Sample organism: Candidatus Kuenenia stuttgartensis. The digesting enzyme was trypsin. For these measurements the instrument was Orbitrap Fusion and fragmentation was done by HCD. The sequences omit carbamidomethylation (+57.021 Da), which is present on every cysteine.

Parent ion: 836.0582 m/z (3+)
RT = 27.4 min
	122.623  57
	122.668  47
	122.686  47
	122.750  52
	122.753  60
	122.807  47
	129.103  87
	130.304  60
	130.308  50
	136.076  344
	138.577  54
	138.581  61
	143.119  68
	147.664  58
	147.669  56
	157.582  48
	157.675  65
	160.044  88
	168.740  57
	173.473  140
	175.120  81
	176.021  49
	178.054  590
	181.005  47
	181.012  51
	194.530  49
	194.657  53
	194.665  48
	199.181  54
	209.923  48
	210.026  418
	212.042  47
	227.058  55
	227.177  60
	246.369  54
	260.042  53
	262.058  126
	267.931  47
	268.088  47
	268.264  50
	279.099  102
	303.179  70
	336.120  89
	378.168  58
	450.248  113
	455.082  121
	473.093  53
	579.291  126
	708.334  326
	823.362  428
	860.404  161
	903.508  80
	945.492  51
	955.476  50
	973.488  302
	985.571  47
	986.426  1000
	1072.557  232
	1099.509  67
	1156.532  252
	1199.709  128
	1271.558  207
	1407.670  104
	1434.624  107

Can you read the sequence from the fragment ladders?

The uncharged mass of the precursor at m/z 836.0582 (3+) is 2505.153 Da.

The y ions, taken from the C-terminus, build up from water plus a proton (19.018):
y1 175.120: +156.102 = R
y2 303.179: +128.059 = Q
y3 450.248: +147.069 = F
y4 579.291: +129.043 = E
y5 708.334: +129.043 = E
y6 823.362: +115.028 = D
y7 986.426: +163.064 = Y
y8 1099.509: +113.083 = L/I
y9 1156.532: +57.023 = G
y10 1271.558: +115.026 = D
y11 1434.624: +163.066 = Y
Taking the last y ion from MH+ leaves 1071.54 = residues not identified by this step

The b ladder begins at 1.007 (a proton) and is read from the N-terminus:
b 860.404: +859.397 = residues not identified by this step
b 973.488: +113.084 = L/I
b 1072.557: +99.069 = V
b 1407.670: +335.113 = residues not identified by this step

Together the steps give [gap 859.397]LVYDGLYDEEFQR, with each open stretch written as its mass. L is written for L/I.

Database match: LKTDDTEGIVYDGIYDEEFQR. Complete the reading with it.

Gap 859.397 -> LKTDDTEG (859.392)
Total: 2505.155 Da calculated, 2505.153 Da from the precursor.

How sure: 99%
What each peak is:
- 175.120: y1
- 303.179: y2
- 450.248: y3
- 579.291: y4
- 708.334: y5
- 823.362: y6
- 986.426: y7
- 1099.509: y8
- 1156.532: y9
- 1271.558: y10
- 1434.624: y11
- 860.404: b8
- 973.488: b9
- 1072.557: b10
- 1407.670: b13
- 955.476: b9-H2O
- 945.492: a9
- 279.099: internal-YD
- 336.120: internal-YDG
- 378.168: internal-VYD
- 136.076: Y immonium